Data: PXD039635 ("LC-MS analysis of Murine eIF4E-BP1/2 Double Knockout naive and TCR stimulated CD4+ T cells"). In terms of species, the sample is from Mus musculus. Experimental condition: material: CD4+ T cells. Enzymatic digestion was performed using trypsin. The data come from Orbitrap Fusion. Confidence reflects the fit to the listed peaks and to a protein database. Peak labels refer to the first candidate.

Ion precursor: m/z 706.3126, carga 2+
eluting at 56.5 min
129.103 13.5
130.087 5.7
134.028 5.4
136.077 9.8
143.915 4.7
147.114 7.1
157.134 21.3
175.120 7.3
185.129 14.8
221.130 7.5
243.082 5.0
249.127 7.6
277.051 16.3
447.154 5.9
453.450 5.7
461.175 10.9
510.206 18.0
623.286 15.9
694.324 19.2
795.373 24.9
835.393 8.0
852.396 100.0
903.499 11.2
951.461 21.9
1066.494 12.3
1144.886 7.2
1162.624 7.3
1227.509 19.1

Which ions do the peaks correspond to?
175.12 = y1; 510.21 = y4; 623.29 = y5; 694.32 = y6; 795.37 = y7; 852.40 = y8; 951.46 = y9; 1066.49 = y10; 1227.51 = y11; 185.13 = b2; 461.18 = b4; 157.13 = a2; 277.05 = int. C[+58.0055]D

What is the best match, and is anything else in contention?
#1 ALC[+58.0055]DVGTAISC[+58.0055]SR [confident]

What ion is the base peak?
The annotation at m/z 852.396 is y8, which stands for the last 8 residues (GTAISCSR), charge 1+.

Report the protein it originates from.
Vitamin K epoxide reductase complex subunit 1 (Vkorc1, Q9CRC0), residues 41 to 53.

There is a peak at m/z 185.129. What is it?
Identity of m/z 185.129: b2 - the first 2 residues (AL), charge 1+.